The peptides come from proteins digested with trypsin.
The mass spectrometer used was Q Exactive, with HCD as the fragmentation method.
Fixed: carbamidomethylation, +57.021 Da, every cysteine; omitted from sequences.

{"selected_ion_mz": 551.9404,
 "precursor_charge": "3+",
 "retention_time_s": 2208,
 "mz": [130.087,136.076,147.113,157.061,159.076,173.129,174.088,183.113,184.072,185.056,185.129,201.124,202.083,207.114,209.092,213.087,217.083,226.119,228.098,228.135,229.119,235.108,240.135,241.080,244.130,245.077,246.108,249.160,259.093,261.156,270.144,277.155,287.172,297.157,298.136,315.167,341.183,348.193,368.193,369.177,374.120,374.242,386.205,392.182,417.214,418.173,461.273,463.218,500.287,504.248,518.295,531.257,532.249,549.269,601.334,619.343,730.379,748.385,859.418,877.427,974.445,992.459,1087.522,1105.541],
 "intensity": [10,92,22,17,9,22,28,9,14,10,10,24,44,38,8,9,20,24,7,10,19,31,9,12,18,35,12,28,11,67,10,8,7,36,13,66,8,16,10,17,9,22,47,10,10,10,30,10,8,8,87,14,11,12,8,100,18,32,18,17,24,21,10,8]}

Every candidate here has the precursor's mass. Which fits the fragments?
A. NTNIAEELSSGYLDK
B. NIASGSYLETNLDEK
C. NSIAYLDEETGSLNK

Chosen: C (NSIAYLDEETGSLNK). Matches (b and y ions) = 1 for A, 3 for B and 14 for C.

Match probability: 99%
Fragment assignments:
130.087,y1-NH3+
136.076,imm. Y
147.113,y1+
159.076,int. TG
173.129,int. SI-CO
174.088,a2+
183.113,int. SI-H2O
184.072,b2-H2O+
185.056,b2-NH3+
185.129,int. IA
201.124,int. SI
202.083,b2+
207.114,int. AY-CO
217.083,int. DE-CO
228.098,int. TGS-H2O
228.135,int. LN
229.119,int. LD
235.108,int. AY
241.080,int. EE-H2O
244.130,y2-NH3+
245.077,int. DE
246.108,int. TGS
249.160,int. YL-CO
259.093,int. EE
261.156,y2+
277.155,int. YL
287.172,a3+
297.157,b3-H2O+
315.167,b3+
348.193,int. IAY
368.193,b4-H2O+
369.177,b4-NH3+
374.120,int. DEE
374.242,y3+
386.205,b4+
392.182,int. YLD
461.273,y4+
463.218,int. AYLD
500.287,y5-H2O+
518.295,y5+
531.257,b5-H2O+
549.269,b5+
601.334,y6-H2O+
619.343,y6+
730.379,y7-H2O+
748.385,y7+
859.418,y8-H2O+
877.427,y8+
974.445,y9-H2O+
992.459,y9+
1087.522,y10-H2O+
1105.541,y10+